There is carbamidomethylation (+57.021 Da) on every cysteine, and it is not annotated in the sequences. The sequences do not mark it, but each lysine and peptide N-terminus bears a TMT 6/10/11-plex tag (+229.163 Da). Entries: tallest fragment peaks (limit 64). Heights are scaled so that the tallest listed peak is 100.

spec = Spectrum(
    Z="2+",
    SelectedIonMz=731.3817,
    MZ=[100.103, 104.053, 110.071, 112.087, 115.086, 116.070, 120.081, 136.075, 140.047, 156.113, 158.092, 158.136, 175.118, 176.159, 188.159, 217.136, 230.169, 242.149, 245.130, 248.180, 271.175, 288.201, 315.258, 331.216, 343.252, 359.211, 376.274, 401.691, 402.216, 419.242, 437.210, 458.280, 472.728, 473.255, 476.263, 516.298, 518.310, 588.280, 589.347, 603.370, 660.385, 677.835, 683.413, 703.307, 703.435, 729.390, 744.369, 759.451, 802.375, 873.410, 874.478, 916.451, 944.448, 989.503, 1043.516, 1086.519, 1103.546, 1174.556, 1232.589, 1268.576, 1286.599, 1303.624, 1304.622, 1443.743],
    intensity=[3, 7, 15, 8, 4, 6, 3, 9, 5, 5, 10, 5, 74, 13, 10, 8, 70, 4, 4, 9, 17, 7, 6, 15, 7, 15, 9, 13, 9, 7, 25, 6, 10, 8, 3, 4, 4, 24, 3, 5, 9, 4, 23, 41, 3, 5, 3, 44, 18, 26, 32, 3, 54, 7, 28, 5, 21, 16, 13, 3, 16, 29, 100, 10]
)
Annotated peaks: 175.118 (y1+ +R), 288.201 (y2+ +I), 419.242 (y3+ +M), 518.310 (y4+ +V), 589.347 (y5+ +A), 660.385 (y6+ +A), 759.451 (y7+ +V), 874.478 (y8+ +D), 989.503 (y9+ +D), 1103.546 (y10+ +N), 359.211 (b1+ +E), 473.255 (b2+ +N), 588.280 (b3+ +D), 703.307 (b4+ +D), 802.375 (b5+ +V), 873.410 (b6+ +A), 944.448 (b7+ +A), 1043.516 (b8+ +V), 1174.556 (b9+ +M), 158.092 (y1-NH3+), 271.175 (y2-NH3+), 402.216 (y3-NH3+), 1086.519 (y10-NH3+), 331.216 (a1+), 916.451 (a7+), 217.136 (internal MI-CO), 242.149 (internal VAA), 245.130 (internal MI), 104.053 (immonium M), 112.087 (immonium R-NH3), 230.169 (whole tag)
ID: ENDDVAAVMIR
Confidence in the match: near certain, 99%
Modifications: only the fixed ones | Elemental formula: C58[13C]4H105N16[15N]O21S | Calculated monoisotopic mass: 1460.7496 Da | Share of listed intensity explained: 61% | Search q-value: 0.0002 | Observed mass: 1460.749 Da

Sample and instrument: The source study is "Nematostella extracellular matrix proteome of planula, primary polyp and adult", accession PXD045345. Source organism: Nematostella vectensis. Experimental condition: material: decellularized mesoglea (extracellular matrix). The digest was prepared with trypsin. Data acquired on Q Exactive.